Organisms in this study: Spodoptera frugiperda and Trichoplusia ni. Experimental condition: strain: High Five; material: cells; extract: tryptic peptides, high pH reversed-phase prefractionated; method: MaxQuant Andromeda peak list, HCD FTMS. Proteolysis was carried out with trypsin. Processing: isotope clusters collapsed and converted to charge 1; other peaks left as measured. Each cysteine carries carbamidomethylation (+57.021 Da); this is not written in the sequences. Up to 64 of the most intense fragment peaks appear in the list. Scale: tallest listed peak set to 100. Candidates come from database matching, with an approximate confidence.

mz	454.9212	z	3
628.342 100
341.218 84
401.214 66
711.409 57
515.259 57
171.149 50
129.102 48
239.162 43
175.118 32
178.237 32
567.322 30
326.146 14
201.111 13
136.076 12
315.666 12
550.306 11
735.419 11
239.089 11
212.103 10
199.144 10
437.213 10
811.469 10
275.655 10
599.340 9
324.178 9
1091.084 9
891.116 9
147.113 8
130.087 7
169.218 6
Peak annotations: 175.118 y1 +R; 401.214 y3 +PE; 201.111 y3^2+; 515.259 y4 +N; 628.342 y5 +L; 567.322 b5; 735.419 b7 +PA; 550.306 b5-17; 275.655 b5-17^2+; 324.178 b6-17^2+; 212.103 internal PN; 326.146 internal PNN
Ranked matches:
1) IKPNNPALNPER	90%
Chemical formula: C59H99N19O18; Precursor error: +0.2 ppm; Backbone bonds with an ion: 5 of 11; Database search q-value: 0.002; Order not fixed by the main ion series: I1-N5, P6-A7, P10-E11